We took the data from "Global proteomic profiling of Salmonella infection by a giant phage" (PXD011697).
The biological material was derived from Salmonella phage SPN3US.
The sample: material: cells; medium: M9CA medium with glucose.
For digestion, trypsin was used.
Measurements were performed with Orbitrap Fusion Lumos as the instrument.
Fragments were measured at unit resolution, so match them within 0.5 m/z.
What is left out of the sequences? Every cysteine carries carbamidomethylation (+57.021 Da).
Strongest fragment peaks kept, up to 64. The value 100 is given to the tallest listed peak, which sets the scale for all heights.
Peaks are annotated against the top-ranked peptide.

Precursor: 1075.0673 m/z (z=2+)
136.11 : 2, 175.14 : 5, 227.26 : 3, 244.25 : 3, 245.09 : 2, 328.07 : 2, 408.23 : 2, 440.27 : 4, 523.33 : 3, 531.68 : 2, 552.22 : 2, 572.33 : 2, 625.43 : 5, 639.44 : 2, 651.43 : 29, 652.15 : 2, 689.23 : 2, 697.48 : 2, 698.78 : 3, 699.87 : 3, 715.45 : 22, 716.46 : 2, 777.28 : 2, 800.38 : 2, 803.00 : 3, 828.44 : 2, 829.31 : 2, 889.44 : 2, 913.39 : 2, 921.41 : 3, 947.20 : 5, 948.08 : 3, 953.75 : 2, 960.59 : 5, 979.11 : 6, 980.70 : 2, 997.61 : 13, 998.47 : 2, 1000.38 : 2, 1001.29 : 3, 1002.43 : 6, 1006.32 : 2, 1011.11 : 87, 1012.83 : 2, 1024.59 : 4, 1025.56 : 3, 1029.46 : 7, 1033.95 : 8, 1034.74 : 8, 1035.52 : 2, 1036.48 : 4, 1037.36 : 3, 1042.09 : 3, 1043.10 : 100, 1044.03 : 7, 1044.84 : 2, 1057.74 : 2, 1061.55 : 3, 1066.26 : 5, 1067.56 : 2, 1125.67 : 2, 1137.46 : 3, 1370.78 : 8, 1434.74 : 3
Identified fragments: 227.26 y2-NH3+, 244.25 y2+, 651.43 b12-H2O++, 689.23 b6+, 697.48 y6-H2O+, 715.45 y6+, 716.46 y6+ M+1, 1024.59 y9+, 1025.56 y9+ M+1, 1066.26 prec-H2O++, 1125.67 b10+, 1434.74 b13+
Match: M[Oxidation]AQGERPLILPPDAPM[Oxidation]RPK
Confidence: very likely, 90%
Modifications: oxidation on M1 and oxidation on M16; Precursor error: +0.8 ppm; Intensity explained: 18%; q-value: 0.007; Observed mass: 2148.120 Da